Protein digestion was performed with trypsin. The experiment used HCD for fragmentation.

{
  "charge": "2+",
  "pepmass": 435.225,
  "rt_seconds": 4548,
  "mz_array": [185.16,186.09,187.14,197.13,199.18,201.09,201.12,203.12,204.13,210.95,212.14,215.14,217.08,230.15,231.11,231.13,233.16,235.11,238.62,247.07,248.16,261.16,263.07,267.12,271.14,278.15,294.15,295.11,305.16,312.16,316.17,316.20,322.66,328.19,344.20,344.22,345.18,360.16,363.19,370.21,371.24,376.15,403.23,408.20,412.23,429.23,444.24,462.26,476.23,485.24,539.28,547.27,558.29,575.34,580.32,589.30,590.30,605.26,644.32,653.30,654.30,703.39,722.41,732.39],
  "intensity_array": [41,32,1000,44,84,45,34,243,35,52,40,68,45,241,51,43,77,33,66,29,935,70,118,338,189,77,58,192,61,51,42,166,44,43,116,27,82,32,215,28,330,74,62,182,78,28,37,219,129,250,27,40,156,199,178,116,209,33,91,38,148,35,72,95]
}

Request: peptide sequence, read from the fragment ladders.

Neutral mass 868.435 Da (precursor m/z 435.225, 2+).

The y-ion series, read from the C-terminus, with a start of 19.018 (water plus a proton):
y2 248.16: +229.14 = perhaps K + T (order unknown)
y3 363.19: +115.03 = D
y4 462.26: +99.07 = V
y5 575.34: +113.08 = L/I
y6 722.41: +147.07 = F
Remainder from the last y ion to MH+: 147.03 = M(+15.99)

b fragments, read from the N-terminus, starting with one proton (1.007):
b2 295.11: +294.10 = perhaps F + M(+15.99), or M + Y (order unknown)
b3 408.20: +113.09 = L/I

Partial sequence: M(+15.99)FLVD<229.14>. I and L are not distinguished.

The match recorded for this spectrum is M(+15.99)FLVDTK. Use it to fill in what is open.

TK accounts for the 229.14 gap (calc. 229.143).
Peptide mass: 868.436 Da (calculated).

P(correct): 99%
Explained peaks: 248.16 is y2; 363.19 is y3; 462.26 is y4; 575.34 is y5; 722.41 is y6; 295.11 is b2; 408.20 is b3; 230.15 is y2-H2O; 231.13 is y2-NH3; 345.18 is y3-H2O; 444.24 is y4-H2O; 231.11 is b2-CH4SO; 344.20 is b3-CH4SO; 558.29 is b5-CH4SO; 267.12 is a2; 403.23 is prec-CH4SO^2; 328.19 is internal LVD; 429.23 is internal LVDT